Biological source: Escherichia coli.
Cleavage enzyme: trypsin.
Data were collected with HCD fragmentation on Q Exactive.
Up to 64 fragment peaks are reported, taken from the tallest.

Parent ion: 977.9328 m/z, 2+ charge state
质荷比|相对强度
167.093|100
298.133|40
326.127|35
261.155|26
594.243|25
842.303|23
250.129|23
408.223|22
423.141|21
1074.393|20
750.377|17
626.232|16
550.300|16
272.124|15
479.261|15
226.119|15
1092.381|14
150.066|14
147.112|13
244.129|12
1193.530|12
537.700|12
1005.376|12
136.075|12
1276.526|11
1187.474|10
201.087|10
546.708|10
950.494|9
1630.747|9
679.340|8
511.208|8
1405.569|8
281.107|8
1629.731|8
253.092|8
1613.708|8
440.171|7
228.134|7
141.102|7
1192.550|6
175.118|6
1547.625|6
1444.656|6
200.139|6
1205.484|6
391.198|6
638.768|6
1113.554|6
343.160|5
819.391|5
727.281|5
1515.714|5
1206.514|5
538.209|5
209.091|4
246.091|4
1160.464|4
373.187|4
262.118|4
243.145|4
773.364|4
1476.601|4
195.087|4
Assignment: H[+57.0215]MNADTDYSIAEAAFNK, 0.70 / [+57.0215]-HMNADTDYSIAEAAFNK, 0.15
The fragments leave the site open.
Neutral mass: 1953.851 Da
Fragment matches for the leading candidate: a1 = 167.093; a2 = 298.133; b2 = 326.127; y2 = 261.155; b10-H2O++ = 594.243; b7 = 842.303; y3 = 408.223; b3-NH3 = 423.141; b9-H2O = 1074.393; y7 = 750.377; b5 = 626.232; y5 = 550.300; internal AEA = 272.124; y4 = 479.261; y1 = 147.112; y2-NH3 = 244.129; b9-H2O++ = 537.700; b8 = 1005.376; Y immonium = 136.075; b11 = 1276.526; b10-H2O = 1187.474; internal AE = 201.087; b9++ = 546.708; y9 = 950.494; y15 13C = 1630.747; y6 = 679.340; b4 = 511.208; b12 = 1405.569; y15 = 1629.731; b3 = 440.171; b14 = 1547.625; y13 = 1444.656; b10 = 1205.484; y3-NH3 = 391.198; b11++ = 638.768; y10 = 1113.554; internal AEAA = 343.160; b6 = 727.281; internal MN = 246.091; internal FN = 262.118; y2-H2O = 243.145; b13 = 1476.601